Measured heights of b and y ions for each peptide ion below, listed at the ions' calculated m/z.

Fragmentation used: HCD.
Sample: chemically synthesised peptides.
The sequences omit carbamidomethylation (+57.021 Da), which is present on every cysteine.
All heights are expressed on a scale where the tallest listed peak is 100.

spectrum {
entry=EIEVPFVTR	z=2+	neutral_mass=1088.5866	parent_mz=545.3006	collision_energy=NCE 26
243.134  8 <b2>
276.167  2 <y2>
310.182  13 <y5(2+)>
359.716  2 <y6(2+)>
372.177  13 <b3>
375.235  2 <y3>
471.245  3 <b4>
522.303  2 <y4>
619.356  100 <y5>
718.425  10 <y6>
847.467  27 <y7>
}

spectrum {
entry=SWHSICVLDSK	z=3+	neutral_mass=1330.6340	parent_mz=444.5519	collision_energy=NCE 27
147.113  12 <y1>
231.632  10 <y4(2+)>
234.145  100 <y2>
249.608  2 <b4(2+)>
274.119  4 <b2>
281.166  3 <y5(2+)>
306.150  6 <b5(2+)>
349.172  51 <y3>
361.181  10 <y6(2+)>
386.166  22 <b6(2+)>
411.178  16 <b3>
435.700  7 <b7(2+)>
462.256  100 <y4>
492.242  1 <b8(2+)>
498.210  23 <b4>
529.769  13 <y9(2+)>
549.755  1 <b9(2+)>
561.324  59 <y5>
611.294  12 <b5>
622.808  7 <y10(2+)>
721.355  27 <y6>
771.324  30 <b6>
834.439  1 <y7>
870.393  11 <b7>
921.471  4 <y8>
}

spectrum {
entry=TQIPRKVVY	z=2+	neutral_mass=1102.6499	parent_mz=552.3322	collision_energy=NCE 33
182.081  11 <y1>
230.114  100 <b2>
281.150  9 <y2>
343.198  7 <b3>
381.237  2 <y6(2+)>
412.261  12 <b7(2+)>
437.779  5 <y7(2+)>
461.795  9 <b8(2+)>
501.808  2 <y8(2+)>
596.352  1 <b5>
664.414  2 <y5>
724.446  11 <b6>
761.467  85 <y6>
823.515  15 <b7>
874.551  39 <y7>
922.583  5 <b8>
1002.609  2 <y8>
}

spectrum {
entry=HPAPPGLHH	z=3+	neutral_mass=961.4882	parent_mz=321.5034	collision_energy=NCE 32
156.077  41 <y1>
202.108  1 <b4(2+)>
235.119  42 <b2>
280.651  4 <y5(2+)>
293.136  14 <y2>
306.156  100 <b3>
329.177  6 <y6(2+)>
403.209  31 <b4>
404.217  6 <b8(2+)>
406.220  6 <y3>
463.241  17 <y4>
557.283  2 <b6>
560.294  18 <y5>
657.347  3 <y6>
}